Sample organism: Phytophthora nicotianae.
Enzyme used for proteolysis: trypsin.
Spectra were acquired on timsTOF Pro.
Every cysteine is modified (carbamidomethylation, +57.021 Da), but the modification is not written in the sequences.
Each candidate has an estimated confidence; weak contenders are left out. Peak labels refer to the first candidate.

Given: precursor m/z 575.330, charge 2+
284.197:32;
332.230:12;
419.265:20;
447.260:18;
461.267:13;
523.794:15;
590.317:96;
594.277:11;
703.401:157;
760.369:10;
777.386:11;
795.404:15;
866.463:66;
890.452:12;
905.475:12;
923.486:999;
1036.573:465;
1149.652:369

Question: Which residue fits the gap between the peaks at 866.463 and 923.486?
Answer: A residue mass of 57.021, that of glycine (G), matches the observed gap of 57.023.

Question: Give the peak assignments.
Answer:
* 332.230 = y3
* 461.267 = y4
* 590.317 = y5
* 703.401 = y6
* 866.463 = y7
* 923.486 = y8
* 1036.573 = y9
* 284.197 = b3
* 447.260 = b4
* 905.475 = y8-H2O
* 419.265 = a4
* 1149.652 = parent

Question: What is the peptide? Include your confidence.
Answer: ILGYIEEGKK [very strong, 99%]

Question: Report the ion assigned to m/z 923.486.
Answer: m/z 923.486 is labelled y8, which refers to the last 8 residues (GYIEEGKK), charge 1+.